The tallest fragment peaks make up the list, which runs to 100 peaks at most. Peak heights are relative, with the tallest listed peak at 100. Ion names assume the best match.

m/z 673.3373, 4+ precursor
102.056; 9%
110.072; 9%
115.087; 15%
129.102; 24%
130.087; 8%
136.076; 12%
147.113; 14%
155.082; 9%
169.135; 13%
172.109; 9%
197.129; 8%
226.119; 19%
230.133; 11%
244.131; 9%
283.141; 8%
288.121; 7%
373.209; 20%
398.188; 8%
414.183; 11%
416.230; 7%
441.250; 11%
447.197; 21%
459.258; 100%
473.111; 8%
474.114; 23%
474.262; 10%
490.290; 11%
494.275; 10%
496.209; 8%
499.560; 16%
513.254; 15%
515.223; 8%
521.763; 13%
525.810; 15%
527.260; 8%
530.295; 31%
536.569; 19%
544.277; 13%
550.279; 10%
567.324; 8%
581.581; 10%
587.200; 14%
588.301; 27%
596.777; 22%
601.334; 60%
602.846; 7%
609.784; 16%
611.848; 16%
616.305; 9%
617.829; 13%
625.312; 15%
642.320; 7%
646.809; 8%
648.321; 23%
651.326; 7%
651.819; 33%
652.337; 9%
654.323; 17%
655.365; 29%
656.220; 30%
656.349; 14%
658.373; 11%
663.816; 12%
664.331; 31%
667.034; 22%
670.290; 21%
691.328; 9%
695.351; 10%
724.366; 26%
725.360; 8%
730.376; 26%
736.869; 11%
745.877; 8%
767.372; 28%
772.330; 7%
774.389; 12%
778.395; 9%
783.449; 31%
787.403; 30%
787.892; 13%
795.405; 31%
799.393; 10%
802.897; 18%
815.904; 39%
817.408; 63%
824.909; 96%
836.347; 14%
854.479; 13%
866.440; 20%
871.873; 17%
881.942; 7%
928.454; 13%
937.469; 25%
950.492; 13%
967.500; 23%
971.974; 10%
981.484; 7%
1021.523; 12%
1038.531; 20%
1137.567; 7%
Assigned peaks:
Imm-E: 102.056
Imm-H: 110.072
a2: 115.087
y1-H2O: 129.102
y1-NH3: 130.087
y1: 147.113
internal GP: 155.082
b3-H2O: 226.119
y5++: 230.133
b3: 244.131
internal GPQ: 283.141
internal SEA: 288.121
y5-H2O: 441.250
y5: 459.258
b5: 494.275
y11-NH3++: 513.254
y11++: 521.763
y6: 530.295
y12++: 550.279
y7: 601.334
b18+++: 625.312
y14-H2O++: 642.320
y14++: 651.326
b7: 652.337
b19+++: 654.323
b13++: 695.351
y8: 730.376
b14-H2O++: 736.869
b14++: 745.877
b8: 767.372
b15-NH3++: 787.892
y9-H2O: 799.393
b16-H2O++: 815.904
y9: 817.408
b16++: 824.909
b18++: 937.469
b19-H2O++: 971.974
Peptide call: AATLHASDIRHESTTGPQSEAAPGTGK, probability 99%
Precursor error: +5.4 ppm
Intensity explained: 45%
Bond coverage: 14 of 26
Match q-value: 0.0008
Protein's organism: Nitratidesulfovibrio vulgaris
Precursor neutral mass: 2689.320 Da
Specificity: one end was not made by the enzyme

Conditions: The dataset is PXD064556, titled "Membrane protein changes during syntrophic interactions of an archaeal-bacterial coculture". Species listed for the study: Nitratidesulfovibrio vulgaris str. Hildenborough and Methanococcus maripaludis S2. Sample details: material: whole cells; medium: CCMA medium, anaerobic, 37 °C; time: stationary phase. The protein sample was treated with trypsin for digestion. Run on Orbitrap Exploris 480, fragmented with HCD.